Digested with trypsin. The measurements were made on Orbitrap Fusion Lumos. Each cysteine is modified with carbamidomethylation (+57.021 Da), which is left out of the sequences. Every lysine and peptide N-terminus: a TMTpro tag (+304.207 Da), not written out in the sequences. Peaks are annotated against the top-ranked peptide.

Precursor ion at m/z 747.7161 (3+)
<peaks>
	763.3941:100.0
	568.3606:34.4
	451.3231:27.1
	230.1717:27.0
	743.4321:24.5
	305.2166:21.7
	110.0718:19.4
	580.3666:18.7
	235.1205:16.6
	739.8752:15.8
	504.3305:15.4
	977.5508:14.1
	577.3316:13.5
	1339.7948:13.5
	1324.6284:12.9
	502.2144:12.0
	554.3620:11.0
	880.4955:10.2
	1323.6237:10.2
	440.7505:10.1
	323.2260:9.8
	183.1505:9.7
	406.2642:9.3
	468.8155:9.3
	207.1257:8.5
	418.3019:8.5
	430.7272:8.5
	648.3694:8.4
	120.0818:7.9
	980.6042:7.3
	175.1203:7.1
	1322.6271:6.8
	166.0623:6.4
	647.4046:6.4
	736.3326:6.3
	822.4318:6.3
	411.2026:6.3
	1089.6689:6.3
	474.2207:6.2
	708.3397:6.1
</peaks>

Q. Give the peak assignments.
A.
451.3231: y1 +K
580.3666: y2 +E
743.4321: y3 +Y
880.4955: y4 +H
440.7505: y4²⁺
977.5508: y5 +P
739.8752: y9²⁺
577.3316: b4
648.3694: b5 +A
763.3941: b6 +D
207.1257: internal PH-CO
235.1205: internal PH
502.2144: internal PPFC
736.3326: internal PPFCPH
110.0718: H immonium
120.0818: F immonium
305.2166: whole tag

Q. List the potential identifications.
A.
  GGGTADPPFCPHYEK (prob. 99%)

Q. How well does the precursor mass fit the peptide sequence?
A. The theoretical m/z is 747.7133, which gives an error of +3.7 ppm.

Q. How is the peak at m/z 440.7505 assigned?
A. The peak at m/z 440.7505 belongs to y4²⁺, i.e. the last 4 residues (HYEK), charge 2+.